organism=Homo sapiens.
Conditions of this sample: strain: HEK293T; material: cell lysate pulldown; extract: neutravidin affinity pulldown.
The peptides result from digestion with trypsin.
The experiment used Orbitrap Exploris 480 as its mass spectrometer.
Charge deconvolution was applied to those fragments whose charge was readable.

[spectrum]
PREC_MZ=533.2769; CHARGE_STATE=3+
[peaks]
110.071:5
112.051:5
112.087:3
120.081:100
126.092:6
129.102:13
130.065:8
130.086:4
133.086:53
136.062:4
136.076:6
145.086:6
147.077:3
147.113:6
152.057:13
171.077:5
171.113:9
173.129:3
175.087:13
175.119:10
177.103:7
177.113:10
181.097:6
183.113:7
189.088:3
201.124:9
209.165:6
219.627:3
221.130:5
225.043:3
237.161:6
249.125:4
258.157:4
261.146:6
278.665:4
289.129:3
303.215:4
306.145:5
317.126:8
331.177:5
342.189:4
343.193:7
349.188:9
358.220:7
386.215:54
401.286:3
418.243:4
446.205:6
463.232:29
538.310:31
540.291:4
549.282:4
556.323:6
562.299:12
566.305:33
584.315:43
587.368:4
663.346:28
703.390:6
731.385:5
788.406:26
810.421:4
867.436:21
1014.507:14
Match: RTQPTFGFTVNW(ox)K - high, 90%
Modifications: oxidation on W12
Calculated monoisotopic mass: 1596.8049 Da
Bonds covered: 10 of 12
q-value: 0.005
Protein's organism: Gallus gallus
Measured neutral mass: 1596.809 Da
Residues the ladder does not order: R1-T2, P4-T5
Labelled peaks:
mz,ion
112.087,imm(R-NH3)
120.081,imm(F)
129.102,y1-H2O
130.086,y1-NH3
147.113,y1
173.129,int. TV-CO
183.113,int. TV-H2O
201.124,int. TV
221.130,int. TF-CO
249.125,int. TF
258.157,b2
289.129,int. NW(ox)-CO
306.145,int. TFG
317.126,int. NW(ox)
331.177,y2-H2O
349.188,y2
358.220,a3
386.215,b3
446.205,y3-NH3
463.232,y3
556.323,a5
562.299,y4
566.305,b5-H2O
584.315,b5
663.346,y5
703.390,a6
731.385,b6
788.406,b7
810.421,y6
867.436,y7
1014.507,y8